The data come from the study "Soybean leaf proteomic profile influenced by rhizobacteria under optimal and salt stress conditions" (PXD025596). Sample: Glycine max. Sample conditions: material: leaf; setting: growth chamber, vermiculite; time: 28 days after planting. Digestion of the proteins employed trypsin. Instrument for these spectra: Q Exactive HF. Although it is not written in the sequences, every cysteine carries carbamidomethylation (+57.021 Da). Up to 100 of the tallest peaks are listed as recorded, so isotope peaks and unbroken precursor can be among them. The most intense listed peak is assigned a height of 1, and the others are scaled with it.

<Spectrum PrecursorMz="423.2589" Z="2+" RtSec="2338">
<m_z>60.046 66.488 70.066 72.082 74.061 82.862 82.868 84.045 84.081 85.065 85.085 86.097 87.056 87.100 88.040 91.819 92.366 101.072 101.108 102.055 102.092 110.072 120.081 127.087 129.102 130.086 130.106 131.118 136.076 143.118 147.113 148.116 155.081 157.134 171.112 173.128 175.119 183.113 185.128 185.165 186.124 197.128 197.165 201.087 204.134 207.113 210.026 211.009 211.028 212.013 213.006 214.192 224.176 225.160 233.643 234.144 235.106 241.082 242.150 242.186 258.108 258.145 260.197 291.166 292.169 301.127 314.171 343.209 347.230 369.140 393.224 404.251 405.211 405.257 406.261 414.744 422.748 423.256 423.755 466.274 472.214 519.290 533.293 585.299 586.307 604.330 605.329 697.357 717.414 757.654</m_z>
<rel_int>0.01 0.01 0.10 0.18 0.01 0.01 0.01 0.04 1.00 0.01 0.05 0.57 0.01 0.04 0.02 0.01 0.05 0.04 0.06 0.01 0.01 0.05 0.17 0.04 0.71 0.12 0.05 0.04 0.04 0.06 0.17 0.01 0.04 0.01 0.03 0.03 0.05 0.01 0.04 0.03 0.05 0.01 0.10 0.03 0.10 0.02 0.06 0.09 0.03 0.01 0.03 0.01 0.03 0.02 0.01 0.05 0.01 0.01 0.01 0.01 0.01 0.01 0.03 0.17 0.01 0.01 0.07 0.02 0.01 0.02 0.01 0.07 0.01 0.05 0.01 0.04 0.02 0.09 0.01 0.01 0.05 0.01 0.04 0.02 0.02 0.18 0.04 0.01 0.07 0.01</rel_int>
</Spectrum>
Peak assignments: 60.046 imm. S | 84.045 imm. E-H2O | 84.081 imm. K-NH3 | 85.085 imm. K-NH3 iso1 | 86.097 imm. L/I | 87.100 imm. L/I iso1 | 101.108 a1 | 102.055 imm. E | 129.102 y1-H2O | 130.086 y1-NH3 | 130.106 y1-H2O iso1 | 147.113 y1 | 148.116 y1 iso1 | 186.124 y2-H2O | 204.134 y2 | 214.192 a2 | 224.176 b2-H2O | 225.160 b2-NH3 | 242.186 b2 | 258.145 y5-H2O++ | 291.166 y3 | 292.169 y3 iso1 | 314.171 LAE internal | 404.251 y4 | 414.744 prec-NH3++ | 423.256 prec++ | 423.755 prec++ iso1 | 533.293 y5 | 604.330 y6 | 605.329 y6 iso1 | 717.414 y7
Peptide: KLAELSGK, firm, 99%
Formula: C37H68N10O12
Calculated monoisotopic mass: 844.5018 Da
Matched intensity: 67%
Backbone bonds with an ion: 7 of 7
Stretches of unproven order: none